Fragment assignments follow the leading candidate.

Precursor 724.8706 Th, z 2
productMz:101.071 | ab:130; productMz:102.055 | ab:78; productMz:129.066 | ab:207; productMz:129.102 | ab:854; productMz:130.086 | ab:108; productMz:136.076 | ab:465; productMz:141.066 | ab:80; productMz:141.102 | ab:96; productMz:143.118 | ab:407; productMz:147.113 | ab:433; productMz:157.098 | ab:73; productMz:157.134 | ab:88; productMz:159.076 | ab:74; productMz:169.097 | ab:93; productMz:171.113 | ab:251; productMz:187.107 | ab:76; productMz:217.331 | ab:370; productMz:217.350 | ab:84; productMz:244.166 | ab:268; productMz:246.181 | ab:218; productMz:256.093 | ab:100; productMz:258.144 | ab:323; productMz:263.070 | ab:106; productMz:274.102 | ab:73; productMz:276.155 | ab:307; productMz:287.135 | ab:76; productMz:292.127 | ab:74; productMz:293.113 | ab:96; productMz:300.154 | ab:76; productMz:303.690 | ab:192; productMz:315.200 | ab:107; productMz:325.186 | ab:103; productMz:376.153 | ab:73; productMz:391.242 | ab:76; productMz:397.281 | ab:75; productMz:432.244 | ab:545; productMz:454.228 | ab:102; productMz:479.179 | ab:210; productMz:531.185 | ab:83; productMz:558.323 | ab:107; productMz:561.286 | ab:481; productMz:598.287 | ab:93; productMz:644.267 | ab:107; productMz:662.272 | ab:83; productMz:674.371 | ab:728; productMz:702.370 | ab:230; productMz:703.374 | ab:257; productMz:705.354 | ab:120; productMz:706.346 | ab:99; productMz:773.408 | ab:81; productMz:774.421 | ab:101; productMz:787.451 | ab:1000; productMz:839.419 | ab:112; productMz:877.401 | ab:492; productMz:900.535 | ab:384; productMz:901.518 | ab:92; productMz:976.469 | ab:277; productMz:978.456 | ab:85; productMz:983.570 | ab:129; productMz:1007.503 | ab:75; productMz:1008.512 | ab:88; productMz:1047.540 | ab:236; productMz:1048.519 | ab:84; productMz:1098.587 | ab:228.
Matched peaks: y1+ +K at 147.113, y2+ +E at 276.155, y4+ +GV at 432.244, y5+ +E at 561.286, y6+ +I at 674.371, y7+ +I at 787.451, y8+ +I at 900.535, b2+ +GA at 129.066, b4+ +GT at 287.135, b7+ +DM(ox)I at 662.272, y1-H2O+ at 129.102, y1-NH3+ at 130.086, y2-H2O+ at 258.144, y9-CH4SO+ at 983.570, b6-H2O+ at 531.185, b7-H2O+ at 644.267, a2+ at 101.071, internal GTD-H2O at 256.093, internal GTD at 274.102, internal DM(ox)I at 376.153, E immonium at 102.055
Plausible peptides:
* GAGTDM(ox)IIIEGVEK	99%
Modified residues: oxidation on M6
Formula: C61H105N15O23S
Bond coverage: 9 of 13
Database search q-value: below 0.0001
Protein: UDP-N-acetylglucosamine 1-carboxyvinyltransferase 2 (murA2, Q8DT24)
Organism: Streptococcus mutans
Neutral mass: 1447.727 Da
Residues the ladder does not order: G1-A2, G3-T4, D5-M6, G11-V12
Likely co-fragmented peptide: GLETAVGDEGGFAPK (2+, m/z 724.36): b2+ at 171.113, y2+ at 244.166, b3+ at 300.154, y3+ at 315.200, y7+ at 705.354, y9+ at 877.401, y10+ at 976.469

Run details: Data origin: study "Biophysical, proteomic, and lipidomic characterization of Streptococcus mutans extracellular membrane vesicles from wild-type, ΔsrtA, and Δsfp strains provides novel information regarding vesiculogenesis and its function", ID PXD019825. Organism(s): Streptococcus mutans serotype C. Bligh and Dyer protein extraction, trypsin/Lys-C digestion, nanoLC on C18 with a 260 min gradient, Q Exactive HF Orbitrap, label-free, data-dependent acquisition. Recorded for this sample: material: cytoplasmic membrane; medium: Terleckyj defined medium; genotype: wild type. Protein digestion was performed with trypsin. Spectra were acquired on Q Exactive HF.